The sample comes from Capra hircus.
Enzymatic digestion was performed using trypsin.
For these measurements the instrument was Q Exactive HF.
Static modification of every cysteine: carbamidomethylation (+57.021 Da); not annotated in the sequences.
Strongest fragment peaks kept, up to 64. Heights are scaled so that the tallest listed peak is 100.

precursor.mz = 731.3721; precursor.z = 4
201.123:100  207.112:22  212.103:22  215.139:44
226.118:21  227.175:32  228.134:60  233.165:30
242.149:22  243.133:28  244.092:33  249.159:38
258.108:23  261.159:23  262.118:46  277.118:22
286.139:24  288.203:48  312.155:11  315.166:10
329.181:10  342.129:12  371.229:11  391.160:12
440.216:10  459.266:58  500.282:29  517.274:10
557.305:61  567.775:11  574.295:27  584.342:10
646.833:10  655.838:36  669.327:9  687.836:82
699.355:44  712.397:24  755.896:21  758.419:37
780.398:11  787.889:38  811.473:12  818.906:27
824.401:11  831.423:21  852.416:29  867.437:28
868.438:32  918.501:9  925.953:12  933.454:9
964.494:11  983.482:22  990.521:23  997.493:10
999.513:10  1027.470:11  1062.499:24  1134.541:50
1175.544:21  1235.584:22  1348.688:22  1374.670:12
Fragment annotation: y4 = 459.266 | y5 = 574.295 | y7 = 758.419 | y9²⁺ = 517.274 | y12 = 1374.670 | y12²⁺ = 687.836 | y14²⁺ = 787.889 | y15²⁺ = 852.416 | y16²⁺ = 925.953 | b5 = 584.342 | b6 = 712.397 | b7 = 811.473 | b11 = 1348.688 | y12-CH4SO²⁺ = 655.838 | y14-CH4SO²⁺ = 755.896 | internal-IDG = 286.139 | internal-PED = 342.129 | internal-NFE = 391.160
What it could be:
  VKENIQVFNFELSPEDM(+15.99)KAIDGLNR	90%
Modifications: oxidation on M17
Theoretical neutral mass: 2921.4593 Da
Precursor mass error: -0.0 ppm
Share of listed intensity explained: 29%
Backbone bonds with an ion: 11 of 24
Protein: NADP-dependent oxidoreductase domain-containing protein (LOC102190498, A0A452EPL4)
Residues: 277-301
Protein's organism: Capra hircus